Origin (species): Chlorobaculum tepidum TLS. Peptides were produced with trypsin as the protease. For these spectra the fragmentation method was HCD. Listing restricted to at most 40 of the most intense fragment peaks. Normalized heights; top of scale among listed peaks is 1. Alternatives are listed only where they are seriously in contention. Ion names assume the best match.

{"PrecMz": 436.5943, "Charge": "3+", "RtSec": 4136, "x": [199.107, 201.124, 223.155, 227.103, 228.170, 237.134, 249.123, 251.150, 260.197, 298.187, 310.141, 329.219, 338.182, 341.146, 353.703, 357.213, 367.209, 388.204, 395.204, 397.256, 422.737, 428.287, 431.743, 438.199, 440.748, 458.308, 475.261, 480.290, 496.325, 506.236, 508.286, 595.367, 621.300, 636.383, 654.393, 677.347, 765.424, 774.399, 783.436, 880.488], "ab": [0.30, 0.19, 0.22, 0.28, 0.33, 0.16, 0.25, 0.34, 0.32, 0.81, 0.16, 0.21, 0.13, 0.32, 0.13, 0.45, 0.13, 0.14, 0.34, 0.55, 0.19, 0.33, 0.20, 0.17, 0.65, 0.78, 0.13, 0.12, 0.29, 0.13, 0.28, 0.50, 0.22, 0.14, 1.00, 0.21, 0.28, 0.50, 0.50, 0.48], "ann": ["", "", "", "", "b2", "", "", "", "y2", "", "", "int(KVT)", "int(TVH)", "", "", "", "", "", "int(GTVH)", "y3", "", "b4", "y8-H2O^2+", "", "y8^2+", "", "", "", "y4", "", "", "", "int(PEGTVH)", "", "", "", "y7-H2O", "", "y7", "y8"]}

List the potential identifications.
VKVTPEGTVHIK (99%)

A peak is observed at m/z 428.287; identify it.
Ion b4 is the peak at m/z 428.287: the first 4 residues (VKVT), charge 1+.

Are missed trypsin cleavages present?
Cleavage was missed after K2, for a total of 1.

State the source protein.
Small ribosomal subunit protein uS11 (rpsK, Q8KAJ6), residues 11 to 22.

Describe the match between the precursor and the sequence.
By calculation the m/z is 436.5942, which means an error of +0.1 ppm.